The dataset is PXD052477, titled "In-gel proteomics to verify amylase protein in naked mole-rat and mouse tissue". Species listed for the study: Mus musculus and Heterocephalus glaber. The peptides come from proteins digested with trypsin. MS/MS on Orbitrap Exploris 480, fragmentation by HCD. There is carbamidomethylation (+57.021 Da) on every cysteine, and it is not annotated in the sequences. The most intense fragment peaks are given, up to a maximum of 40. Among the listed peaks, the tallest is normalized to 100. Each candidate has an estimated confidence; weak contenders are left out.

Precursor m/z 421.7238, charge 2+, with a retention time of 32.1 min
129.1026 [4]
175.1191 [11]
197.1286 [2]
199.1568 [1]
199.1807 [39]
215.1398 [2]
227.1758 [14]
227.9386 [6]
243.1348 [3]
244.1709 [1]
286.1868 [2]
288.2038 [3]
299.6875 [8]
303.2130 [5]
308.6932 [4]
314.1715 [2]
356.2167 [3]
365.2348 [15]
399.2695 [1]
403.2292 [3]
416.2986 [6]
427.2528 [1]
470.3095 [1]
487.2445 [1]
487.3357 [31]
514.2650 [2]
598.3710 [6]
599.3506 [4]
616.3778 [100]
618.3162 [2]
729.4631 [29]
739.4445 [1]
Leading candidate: [Gln->pyro-Glu]-QLSQDLR
Chance of being right: 90%
Monoisotopic mass: 841.4294 Da
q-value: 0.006
Observed mass: 841.433 Da
Fragment ions:
- y1 +R, 175.1191
- y2 +L, 288.2038
- y3 +D, 403.2292
- y5 +SQ, 618.3162
- y4-NH3, 514.2650
- a2, 197.1286